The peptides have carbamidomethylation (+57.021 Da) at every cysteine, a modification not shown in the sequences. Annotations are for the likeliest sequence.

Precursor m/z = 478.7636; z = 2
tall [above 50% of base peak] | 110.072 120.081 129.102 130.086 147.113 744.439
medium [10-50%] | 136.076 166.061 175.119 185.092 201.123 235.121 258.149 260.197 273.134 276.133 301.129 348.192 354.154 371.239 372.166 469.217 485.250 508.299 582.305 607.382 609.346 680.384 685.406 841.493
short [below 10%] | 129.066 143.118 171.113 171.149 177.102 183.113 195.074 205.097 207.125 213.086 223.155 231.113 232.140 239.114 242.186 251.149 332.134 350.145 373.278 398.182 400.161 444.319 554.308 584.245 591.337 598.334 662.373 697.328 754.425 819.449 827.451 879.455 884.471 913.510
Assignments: y1 at 147.113, y2 at 260.197, y3 at 373.278, y4 at 444.319, y5 at 607.382, y6 at 744.439, y7 at 841.493, b2 at 213.086, b3 at 350.145, b5 at 584.245, b6 at 697.328, y1-H2O at 129.102, y1-NH3 at 130.086, y2-H2O at 242.186, b2-H2O at 195.074, b3-H2O at 332.134, a2 at 185.092, internal-YAL at 348.192, internal-HYA at 372.166, internal-PHY at 398.182, internal-PHYA at 469.217, internal-HYAL at 485.250, internal-PHYAL at 582.305, imm(H) at 110.072, imm(Y) at 136.076
What it could be:
1. DPHYALLK	secure
Formula: C45H69N11O12; Calculated monoisotopic mass: 955.5127 Da; Bond coverage: 7 of 7; Precursor neutral mass: 955.513 Da; Order taken from the database: none

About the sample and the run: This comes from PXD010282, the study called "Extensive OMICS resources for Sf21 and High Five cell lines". Species in the dataset: Spodoptera frugiperda and Trichoplusia ni. The sample: strain: Sf21; material: cells; extract: tryptic peptides, high pH reversed-phase prefractionated; method: MaxQuant Andromeda peak list, HCD FTMS. Proteins were proteolysed with trypsin. These are deconvoluted peaks, so an ion of higher charge, the precursor included, can appear at its 1+ m/z.